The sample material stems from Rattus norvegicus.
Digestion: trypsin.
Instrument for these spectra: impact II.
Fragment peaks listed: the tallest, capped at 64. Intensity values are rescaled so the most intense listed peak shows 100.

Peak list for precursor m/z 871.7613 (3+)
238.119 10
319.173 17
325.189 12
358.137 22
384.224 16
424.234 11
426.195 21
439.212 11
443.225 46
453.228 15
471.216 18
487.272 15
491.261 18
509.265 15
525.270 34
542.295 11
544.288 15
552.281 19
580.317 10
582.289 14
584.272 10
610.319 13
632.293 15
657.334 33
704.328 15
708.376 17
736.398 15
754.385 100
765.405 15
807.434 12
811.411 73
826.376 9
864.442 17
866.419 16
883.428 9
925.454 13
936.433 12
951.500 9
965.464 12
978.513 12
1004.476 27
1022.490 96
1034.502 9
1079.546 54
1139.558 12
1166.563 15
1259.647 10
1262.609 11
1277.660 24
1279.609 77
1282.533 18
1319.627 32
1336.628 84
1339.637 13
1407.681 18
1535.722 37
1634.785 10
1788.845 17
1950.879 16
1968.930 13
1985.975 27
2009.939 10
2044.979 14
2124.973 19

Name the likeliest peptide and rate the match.
GENGIVGPTGPVGAAGP[+15.9949]SGPNGPP[+15.9949]GPAGSR
Match probability: 0.90

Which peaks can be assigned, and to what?
319.17 = y3+, 325.19 = internal-PVGA, 358.14 = b4+, 384.22 = internal-NGIV, 443.23 = a5+, 471.22 = b5+, 487.27 = y5+, 544.29 = y6+, 552.28 = b6-H2O+, 657.33 = y7+, 704.33 = y16++, 754.39 = y8+, 811.41 = y9+, 866.42 = y20++, 925.45 = y10+, 1004.48 = y11-H2O+, 1022.49 = y11+, 1166.56 = y13+, 1259.65 = b15-H2O+, 1277.66 = b15+, 1279.61 = y14+, 1336.63 = y15+, 1407.68 = y16+, 1535.72 = y18+, 1634.79 = y19+, 1788.85 = y21+, 1968.93 = y23-H2O+

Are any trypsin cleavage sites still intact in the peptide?
No missed cleavages.

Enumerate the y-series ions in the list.
y3, y5, y6, y7, y8, y9, y10, y11, y13, y14, y15, y16, y18, y19, y20 and y21.